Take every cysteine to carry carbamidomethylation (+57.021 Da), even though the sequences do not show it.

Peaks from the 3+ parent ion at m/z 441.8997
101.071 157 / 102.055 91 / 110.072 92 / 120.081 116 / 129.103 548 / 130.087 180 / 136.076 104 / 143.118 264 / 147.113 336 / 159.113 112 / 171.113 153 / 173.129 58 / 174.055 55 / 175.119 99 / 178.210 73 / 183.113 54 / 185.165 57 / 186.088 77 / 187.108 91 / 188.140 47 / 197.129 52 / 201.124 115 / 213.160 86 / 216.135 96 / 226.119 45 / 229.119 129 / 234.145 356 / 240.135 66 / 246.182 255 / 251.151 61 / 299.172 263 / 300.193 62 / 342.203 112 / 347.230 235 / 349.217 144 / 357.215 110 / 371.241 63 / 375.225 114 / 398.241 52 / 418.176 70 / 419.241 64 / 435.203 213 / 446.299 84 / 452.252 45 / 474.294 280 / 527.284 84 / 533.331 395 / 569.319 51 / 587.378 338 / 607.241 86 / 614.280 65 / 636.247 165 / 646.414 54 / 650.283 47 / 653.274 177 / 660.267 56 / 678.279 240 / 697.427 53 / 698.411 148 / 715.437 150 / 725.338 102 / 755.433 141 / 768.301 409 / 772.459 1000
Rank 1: M[Oxidation]SKEDALSVLSK
P(correct): 0.99
PTMs: oxidation on M1; Monoisotopic mass: 1322.6752 Da; Mass error: +1.6 ppm; Intensity explained: 33%; Bonds covered: 7 of 11; Observed mass: 1322.677 Da
Labelled peaks:
102.055,immonium E
129.103,y1-H2O
130.087,y1-NH3
147.113,y1
216.135,y2-H2O
234.145,y2
299.172,b3-CH4SO
300.193,int(LSV)
347.230,y3
446.299,y4
533.331,y5
607.241,b5
614.280,b6-CH4SO
646.414,y6
650.283,a6
660.267,b6-H2O
678.279,b6

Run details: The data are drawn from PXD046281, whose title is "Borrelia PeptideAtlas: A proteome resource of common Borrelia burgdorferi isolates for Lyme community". The sample under study is from Borreliella burgdorferi. Conditions of this sample: run type: fraction series; strain: B31-5A4; extract: total proteome, high pH reversed-phase fractionation; fraction: fraction 14.